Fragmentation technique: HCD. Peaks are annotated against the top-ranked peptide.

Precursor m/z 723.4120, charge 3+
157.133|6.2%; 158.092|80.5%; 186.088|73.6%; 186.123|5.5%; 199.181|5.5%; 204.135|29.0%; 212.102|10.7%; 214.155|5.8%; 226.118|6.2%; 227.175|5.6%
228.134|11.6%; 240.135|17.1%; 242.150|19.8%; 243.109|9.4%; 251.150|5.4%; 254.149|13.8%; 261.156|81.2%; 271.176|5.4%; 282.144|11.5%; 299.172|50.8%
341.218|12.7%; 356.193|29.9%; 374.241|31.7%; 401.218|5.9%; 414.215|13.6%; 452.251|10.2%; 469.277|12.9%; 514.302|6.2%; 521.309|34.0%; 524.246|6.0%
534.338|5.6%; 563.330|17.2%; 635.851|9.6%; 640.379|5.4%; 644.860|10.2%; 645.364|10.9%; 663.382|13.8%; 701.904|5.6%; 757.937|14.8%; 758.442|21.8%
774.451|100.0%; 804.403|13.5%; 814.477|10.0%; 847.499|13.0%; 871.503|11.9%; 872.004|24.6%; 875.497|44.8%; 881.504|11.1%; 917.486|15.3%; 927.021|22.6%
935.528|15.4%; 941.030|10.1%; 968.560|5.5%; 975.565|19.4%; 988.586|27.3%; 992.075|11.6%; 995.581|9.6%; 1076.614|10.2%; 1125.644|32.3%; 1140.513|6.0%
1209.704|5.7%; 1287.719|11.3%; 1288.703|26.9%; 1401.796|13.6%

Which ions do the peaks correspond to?
204.135 y2 +KG, 261.156 y3 +G, 374.241 y4 +I, 521.309 y5 +F, 774.451 y8 +PGV, 875.497 y9 +T, 988.586 y10 +L, 1125.644 y11 +H, 563.330 y11 2+, 1288.703 y12 +Y, 644.860 y12 2+, 1401.796 y13 +L, 757.937 y14 2+ +I, 814.477 y15 2+ +I, 871.503 y16 2+ +N, 935.528 y17 2+ +Q, 992.075 y18 2+ +L, 186.088 b2 +NA, 299.172 b3 +L, 186.123 y2-H2O, 635.851 y12-H2O 2+, 927.021 y17-NH3 2+, 282.144 b3-NH3, 524.246 b5-NH3, 158.092 a2, 271.176 a3, 199.181 II-CO internal, 214.155 LQ-CO internal, 227.175 II internal, 228.134 NI internal, 242.150 LQ internal, 243.109 QN internal, 251.150 HL internal, 254.149 PGV internal, 341.218 NII internal, 356.193 LQN internal, 401.218 PGVF internal, 414.215 LYH internal, 469.277 LQNI internal, 514.302 PGVFI internal, 645.364 y12 2+ M+1, 758.442 y14 2+ M+1, 872.004 y16 2+ M+1

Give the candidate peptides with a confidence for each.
{"NALQNIILYHLTPGVFIGKG": "99%"}

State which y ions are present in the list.
y2, y3, y4, y5, y8, y9, y10, y11, y12, y13, y14, y15, y16, y17 and y18.

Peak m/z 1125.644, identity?
m/z 1125.644 is labelled y11, which refers to the last 11 residues (HLTPGVFIGKG), charge 1+.